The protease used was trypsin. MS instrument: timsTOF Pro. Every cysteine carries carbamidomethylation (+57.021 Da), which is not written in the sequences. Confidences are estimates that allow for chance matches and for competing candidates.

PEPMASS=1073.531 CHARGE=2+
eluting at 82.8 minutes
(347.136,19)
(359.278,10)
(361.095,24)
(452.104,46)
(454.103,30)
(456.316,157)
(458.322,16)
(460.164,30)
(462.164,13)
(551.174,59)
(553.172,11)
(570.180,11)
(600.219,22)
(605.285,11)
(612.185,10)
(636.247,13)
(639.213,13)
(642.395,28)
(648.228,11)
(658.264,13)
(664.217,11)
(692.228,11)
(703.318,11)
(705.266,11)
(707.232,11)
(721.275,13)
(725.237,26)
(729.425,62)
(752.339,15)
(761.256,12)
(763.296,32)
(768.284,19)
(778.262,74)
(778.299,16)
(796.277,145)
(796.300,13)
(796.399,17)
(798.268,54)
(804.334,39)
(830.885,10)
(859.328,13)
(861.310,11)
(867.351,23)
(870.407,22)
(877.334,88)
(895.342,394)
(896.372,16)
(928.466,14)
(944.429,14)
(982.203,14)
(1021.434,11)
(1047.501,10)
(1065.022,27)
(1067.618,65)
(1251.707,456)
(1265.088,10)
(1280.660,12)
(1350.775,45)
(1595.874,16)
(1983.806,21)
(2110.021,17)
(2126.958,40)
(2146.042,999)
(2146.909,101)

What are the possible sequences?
{"CMCVSSAVPSPQISWPVLK": "very high, 99%"}

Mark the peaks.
[(456.316, "y4"), (642.395, "y5"), (729.425, "y6"), (1067.618, "y9"), (1251.707, "y11"), (1350.775, "y12"), (1595.874, "y15"), (452.104, "b3"), (551.174, "b4"), (725.237, "b6"), (796.277, "b7"), (895.342, "b8"), (707.232, "b6-H2O"), (778.262, "b7-H2O"), (877.334, "b8-H2O"), (768.284, "a7"), (867.351, "a8"), (1065.022, "p-NH3++"), (2146.042, "p"), (347.136, "int(CVS)")]

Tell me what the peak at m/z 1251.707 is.
It is y11 at m/z 1251.707: the last 11 residues (PSPQISWPVLK), charge 1+.